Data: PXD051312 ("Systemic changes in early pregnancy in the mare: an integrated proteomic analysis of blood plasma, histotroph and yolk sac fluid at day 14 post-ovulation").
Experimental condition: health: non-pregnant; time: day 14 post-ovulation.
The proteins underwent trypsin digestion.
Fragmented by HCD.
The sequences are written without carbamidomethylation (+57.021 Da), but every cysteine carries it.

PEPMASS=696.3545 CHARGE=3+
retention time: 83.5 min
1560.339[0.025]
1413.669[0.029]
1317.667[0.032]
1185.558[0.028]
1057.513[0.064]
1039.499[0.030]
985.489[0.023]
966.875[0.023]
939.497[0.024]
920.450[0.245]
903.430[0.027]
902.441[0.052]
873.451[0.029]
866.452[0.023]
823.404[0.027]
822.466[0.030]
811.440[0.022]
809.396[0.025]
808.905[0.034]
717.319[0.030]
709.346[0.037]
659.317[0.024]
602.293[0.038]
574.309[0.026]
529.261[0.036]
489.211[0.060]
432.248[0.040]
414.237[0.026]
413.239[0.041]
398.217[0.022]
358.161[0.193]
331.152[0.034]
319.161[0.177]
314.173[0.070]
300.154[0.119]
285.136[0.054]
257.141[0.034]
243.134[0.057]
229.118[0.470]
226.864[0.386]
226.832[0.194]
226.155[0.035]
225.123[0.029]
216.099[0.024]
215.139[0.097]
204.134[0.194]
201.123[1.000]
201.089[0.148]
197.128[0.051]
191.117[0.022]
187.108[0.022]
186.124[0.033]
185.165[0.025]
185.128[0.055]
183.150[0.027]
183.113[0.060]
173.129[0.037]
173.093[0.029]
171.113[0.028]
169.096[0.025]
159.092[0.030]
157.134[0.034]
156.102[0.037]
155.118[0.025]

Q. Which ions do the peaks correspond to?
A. 201.123: a(2)+; 229.118: b(2)+; 920.450: y(8)+; 204.134: y(2)+; 358.161: b(3)+; 319.161: y(3)+; 201.089: int. AE; 300.154: int. AEV; 215.139: int. LE-CO; 314.173: int. EIA; 1057.513: y(9)+; 489.211: int. PNYN; 243.134: int. LE; 185.128: int. IA; 285.136: int. FH; 413.239: int. IAEV; 432.248: y(4)+; 602.293: int. PNYNI; 709.346: y(6)+; 529.261: y(9)++; 257.141: int. FH-CO; 157.134: int. IA-CO; 808.905: y(14)++; 186.124: y(2)-H2O+; 1317.667: y(11)+; 717.319: int. PNYNIN[Deamidated]; 173.093: int. AE-CO; 225.123: int. LE-H2O; 823.404: y(7)+; 903.430: y(8)-NH3+; 414.237: y(4)-H2O+; 187.108: y(2)-NH3+; 398.217: int. LFH

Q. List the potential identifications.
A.
1) DLEIAEVLFHPNYNIN[Deamidated]GK	very high

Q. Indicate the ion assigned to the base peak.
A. m/z 201.123: a(2)+, the first 2 residues (DL), charge 1+, minus CO.

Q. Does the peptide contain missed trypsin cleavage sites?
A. Count: 0.

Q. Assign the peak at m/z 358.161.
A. The annotation at m/z 358.161 is b(3)+, which stands for the first 3 residues (DLE), charge 1+.

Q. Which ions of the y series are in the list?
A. y2, y3, y4, y6, y7, y8, y9, y11 and y14.